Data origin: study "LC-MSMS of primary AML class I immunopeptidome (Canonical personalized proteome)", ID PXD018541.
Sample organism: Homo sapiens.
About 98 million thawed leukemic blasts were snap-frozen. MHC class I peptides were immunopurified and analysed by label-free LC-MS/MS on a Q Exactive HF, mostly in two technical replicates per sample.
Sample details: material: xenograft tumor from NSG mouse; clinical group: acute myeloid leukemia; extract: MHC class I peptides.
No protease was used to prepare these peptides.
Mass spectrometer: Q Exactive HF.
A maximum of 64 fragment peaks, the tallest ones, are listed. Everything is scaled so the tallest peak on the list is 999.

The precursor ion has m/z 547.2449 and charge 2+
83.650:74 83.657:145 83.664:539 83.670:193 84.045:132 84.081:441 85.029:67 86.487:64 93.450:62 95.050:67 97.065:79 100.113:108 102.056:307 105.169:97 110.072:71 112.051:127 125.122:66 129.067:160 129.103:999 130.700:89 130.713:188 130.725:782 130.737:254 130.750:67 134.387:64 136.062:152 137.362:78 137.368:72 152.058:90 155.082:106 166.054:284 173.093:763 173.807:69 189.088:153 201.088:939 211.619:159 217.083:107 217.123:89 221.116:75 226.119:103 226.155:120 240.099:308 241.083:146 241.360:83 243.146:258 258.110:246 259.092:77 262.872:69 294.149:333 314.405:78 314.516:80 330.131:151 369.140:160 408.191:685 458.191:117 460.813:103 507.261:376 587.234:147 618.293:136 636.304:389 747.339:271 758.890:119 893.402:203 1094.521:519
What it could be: {"AEEQEVNKM(ox)": 0.99}
Modifications: oxidation on M9
Formula: C43H72N12O19S
Precursor mass error: -0.4 ppm
Share of listed intensity explained: 42%
Backbone bonds with an ion: 7 of 8
Neutral mass: 1092.475 Da
Order not fixed by the main ion series: A1-E2
Identified fragments: 84.045 imm E-H2O, 84.081 imm K-NH3, 102.056 imm E, 166.054 y1, 173.093 a2, 201.088 b2, 294.149 y2, 330.131 b3, 408.191 y3, 458.191 b4, 507.261 y4, 587.234 b5, 618.293 y5-H2O, 636.304 y5, 747.339 y6-NH3, 893.402 y7